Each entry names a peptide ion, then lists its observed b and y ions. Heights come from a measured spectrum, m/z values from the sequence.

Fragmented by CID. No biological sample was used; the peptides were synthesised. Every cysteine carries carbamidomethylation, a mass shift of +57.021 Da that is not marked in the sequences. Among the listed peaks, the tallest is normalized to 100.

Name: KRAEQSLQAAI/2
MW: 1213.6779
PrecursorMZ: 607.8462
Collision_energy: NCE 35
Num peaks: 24
203.139 1 y2
274.176 1 y3
285.203 2 b2
307.174 1 b5^2+
350.690 1 b6^2+
356.240 2 b3
402.235 3 y4
407.233 3 b7^2+
471.262 14 b8^2+
485.283 7 b4
506.780 44 b9^2+
515.319 2 y5
542.299 100 b10^2+
602.351 1 y6
613.342 5 b5
700.374 3 b6
730.409 2 y7
813.458 16 b7
859.452 1 y8
930.489 1 y9
941.516 12 b8
1012.553 4 b9
1083.591 1 b10
1086.590 2 y10

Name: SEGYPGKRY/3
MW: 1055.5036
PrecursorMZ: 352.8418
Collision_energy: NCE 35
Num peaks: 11
182.081 1 y1
217.082 17 b2
274.103 57 b3
310.679 7 y5^2+
338.182 1 y2
392.211 1 y6^2+
420.722 100 y7^2+
438.222 1 b8^2+
485.243 12 y8^2+
591.241 1 b6
620.352 1 y5

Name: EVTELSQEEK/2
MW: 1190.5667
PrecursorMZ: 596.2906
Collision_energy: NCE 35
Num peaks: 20
229.118 6 b2
276.155 4 y2
310.648 1 y5^2+
330.166 2 b3
405.198 10 y3
431.711 1 y7^2+
459.209 5 b4
482.235 36 y8^2+
531.769 2 y9^2+
533.257 19 y4
572.293 14 b5
620.289 100 y5
659.325 3 b6
733.373 48 y6
787.383 3 b7
862.415 17 y7
916.426 3 b8
963.463 39 y8
1045.468 6 b9
1062.531 1 y9

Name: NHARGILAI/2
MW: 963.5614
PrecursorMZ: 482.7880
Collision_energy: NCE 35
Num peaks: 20
203.139 8 y2
240.127 1 b4^2+
252.109 13 b2
268.638 1 b5^2+
316.223 6 y3
323.146 3 b3
325.180 8 b6^2+
357.237 1 y7^2+
381.722 59 b7^2+
417.241 100 b8^2+
425.767 20 y8^2+
429.307 1 y4
486.329 1 y5
536.269 1 b5
642.430 5 y6
649.353 14 b6
713.467 27 y7
762.437 15 b7
833.474 8 b8
850.526 1 y8

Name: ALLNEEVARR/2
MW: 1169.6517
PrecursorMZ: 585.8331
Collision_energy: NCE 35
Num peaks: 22
175.119 30 y1
185.128 19 b2
298.213 14 b3
315.688 22 y5^2+
331.220 5 y2
380.209 9 y6^2+
402.257 12 y3
412.255 8 b4
437.230 31 y7^2+
493.773 82 y8^2+
498.777 6 b9^2+
501.326 63 y4
541.298 27 b5
550.315 23 y9^2+
630.368 40 y5
670.341 7 b6
759.411 13 y6
769.409 6 b7
840.446 6 b8
873.454 21 y7
986.538 7 y8
996.547 100 b9

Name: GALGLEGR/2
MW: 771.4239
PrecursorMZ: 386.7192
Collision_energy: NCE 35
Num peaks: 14
129.066 2 b2
175.119 2 y1
232.140 11 y2
242.150 28 b3
299.171 17 b4
322.690 100 y6^2+
358.208 2 y7^2+
361.183 40 y3
412.255 31 b5
474.267 23 y4
531.289 79 y5
541.298 9 b6
598.320 1 b7
644.373 14 y6

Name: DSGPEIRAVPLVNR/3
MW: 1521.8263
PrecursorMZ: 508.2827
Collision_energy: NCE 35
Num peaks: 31
175.119 3 y1
203.066 3 b2
251.161 1 y4^2+
260.088 1 b3
289.162 1 y2
299.687 39 y5^2+
349.221 1 y6^2+
357.140 1 b4
378.188 1 b7^2+
384.740 1 y7^2+
388.230 5 y3
413.706 4 b8^2+
462.791 1 y8^2+
463.241 72 b9^2+
486.183 2 b5
501.314 4 y4
519.333 3 y9^2+
568.309 3 b11^2+
583.854 1 y10^2+
598.367 100 y5
599.267 31 b6
617.843 1 b12^2+
632.380 12 y11^2+
660.891 45 y12^2+
674.865 1 b13^2+
697.436 1 y6
704.407 1 y13^2+
755.368 1 b7
768.473 1 y7
826.405 4 b8
925.474 11 b9

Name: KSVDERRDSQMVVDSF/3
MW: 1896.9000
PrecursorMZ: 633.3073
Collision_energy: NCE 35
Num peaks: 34
216.134 1 b2
253.118 11 y2
280.140 1 b5^2+
315.203 1 b3
358.190 1 b6^2+
368.145 2 y3
430.230 10 b4
467.214 2 y4
493.754 9 b8^2+
537.270 3 b9^2+
559.272 3 b5
566.282 4 y5
601.300 3 b10^2+
666.820 7 b11^2+
670.325 4 y11^2+
697.323 1 y6
715.373 1 b6
716.354 33 b12^2+
734.846 19 y12^2+
765.888 58 b13^2+
792.360 1 y13^2+
823.402 100 b14^2+
825.381 2 y7
841.894 5 y14^2+
866.918 69 b15^2+
871.474 1 b7
885.410 52 y15^2+
912.413 1 y8
986.501 1 b8
1027.440 1 y9
1073.533 1 b9
1183.541 1 y10
1201.592 1 b10
1332.632 1 b11

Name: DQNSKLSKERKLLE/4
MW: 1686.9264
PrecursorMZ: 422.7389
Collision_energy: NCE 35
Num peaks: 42
148.060 3 y1
220.146 1 y5^3+
244.093 5 b2
261.145 1 y2
287.135 1 b5^2+
301.163 1 b8^3+
305.859 1 y7^3+
329.716 3 y5^2+
334.870 2 y8^3+
343.677 1 b6^2+
344.177 1 b9^3+
358.136 1 b3
372.564 10 y9^3+
374.229 2 y3
387.193 1 b7^2+
394.237 10 y6^2+
415.263 3 y10^3+
438.909 1 b11^3+
444.273 9 y11^3+
445.168 2 b4
451.241 1 b8^2+
458.285 2 y7^2+
476.604 18 b12^3+
482.288 100 y12^3+
501.801 16 y8^2+
502.324 16 y4
514.298 22 b13^3+
515.762 1 b9^2+
524.974 8 y13^3+
558.343 14 y9^2+
573.263 1 b5
593.812 1 b10^2+
622.390 1 y10^2+
657.860 1 b11^2+
658.425 1 y5
665.906 1 y11^2+
686.347 1 b6
714.402 1 b12^2+
722.928 1 y12^2+
770.944 1 b13^2+
787.467 1 y6
915.562 1 y7

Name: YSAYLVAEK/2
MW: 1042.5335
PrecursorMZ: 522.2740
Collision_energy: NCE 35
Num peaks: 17
147.113 1 y1
251.103 33 b2
276.155 3 y2
280.176 1 y5^2+
322.140 5 b3
347.193 15 y3
397.226 3 y7^2+
446.261 19 y4
485.203 10 b4
559.345 28 y5
598.287 6 b5
697.356 6 b6
722.408 39 y6
768.393 2 b7
793.445 100 y7
880.477 21 y8
897.435 3 b8

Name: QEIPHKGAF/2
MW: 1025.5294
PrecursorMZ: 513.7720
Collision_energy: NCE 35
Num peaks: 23
166.086 9 y1
237.123 2 y2
258.108 18 b2
280.153 2 y5^2+
294.145 3 y3
303.156 2 b5^2+
328.679 54 y6^2+
367.203 2 b6^2+
371.193 41 b3
385.221 21 y7^2+
395.714 2 b7^2+
422.240 65 y4
431.233 35 b8^2+
449.743 4 y8^2+
468.245 3 b4
559.299 9 y5
605.304 5 b5
656.352 100 y6
733.399 3 b6
769.436 24 y7
790.421 1 b7
861.458 5 b8
898.478 1 y8